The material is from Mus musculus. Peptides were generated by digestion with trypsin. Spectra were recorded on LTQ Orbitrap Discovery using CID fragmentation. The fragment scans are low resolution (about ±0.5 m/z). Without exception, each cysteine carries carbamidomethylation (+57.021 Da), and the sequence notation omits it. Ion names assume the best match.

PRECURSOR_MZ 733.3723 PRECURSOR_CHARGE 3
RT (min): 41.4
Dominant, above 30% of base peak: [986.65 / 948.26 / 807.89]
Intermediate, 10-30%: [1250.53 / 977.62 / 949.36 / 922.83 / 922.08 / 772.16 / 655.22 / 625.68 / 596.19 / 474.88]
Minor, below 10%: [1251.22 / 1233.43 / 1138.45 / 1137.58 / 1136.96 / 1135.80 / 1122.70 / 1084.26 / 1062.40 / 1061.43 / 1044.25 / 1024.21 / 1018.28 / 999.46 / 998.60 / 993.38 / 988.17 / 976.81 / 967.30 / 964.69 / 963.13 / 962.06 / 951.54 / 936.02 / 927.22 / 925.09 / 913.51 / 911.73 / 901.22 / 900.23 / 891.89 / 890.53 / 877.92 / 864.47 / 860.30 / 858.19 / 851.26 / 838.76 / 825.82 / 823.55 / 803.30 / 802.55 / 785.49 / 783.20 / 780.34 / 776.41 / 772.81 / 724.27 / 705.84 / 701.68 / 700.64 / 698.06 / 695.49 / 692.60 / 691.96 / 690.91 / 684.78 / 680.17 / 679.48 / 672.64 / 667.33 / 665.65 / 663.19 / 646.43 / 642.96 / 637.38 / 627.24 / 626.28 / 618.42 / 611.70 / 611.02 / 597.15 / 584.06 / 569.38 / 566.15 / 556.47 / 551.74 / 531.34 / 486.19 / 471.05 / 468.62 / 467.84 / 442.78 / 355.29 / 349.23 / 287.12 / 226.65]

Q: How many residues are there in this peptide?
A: 20 residues in total.

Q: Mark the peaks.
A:
851.26,y7
948.26,y8 +P
474.88,y8^2
1061.43,y9 +L
596.19,y10^2 +E
772.16,y14^2
807.89,y15^2 +A
922.08,y17^2 +DL
986.65,y18^2 +E
471.05,b4
655.22,b6 +LA
783.20,b7 +K
1250.53,b12
625.68,b12^2
566.15,b5-H2O
977.62,y18-H2O^2 or y18-NH3^2
949.36,y8 13C

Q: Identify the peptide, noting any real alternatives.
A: {"LIEDLAKPGAELPEEDEAMK": "high, 99%"}

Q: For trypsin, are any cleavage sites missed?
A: None were missed.

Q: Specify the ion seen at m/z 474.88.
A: m/z 474.88 is due to y8^2, that is, the last 8 residues (PEEDEAMK), charge 2+.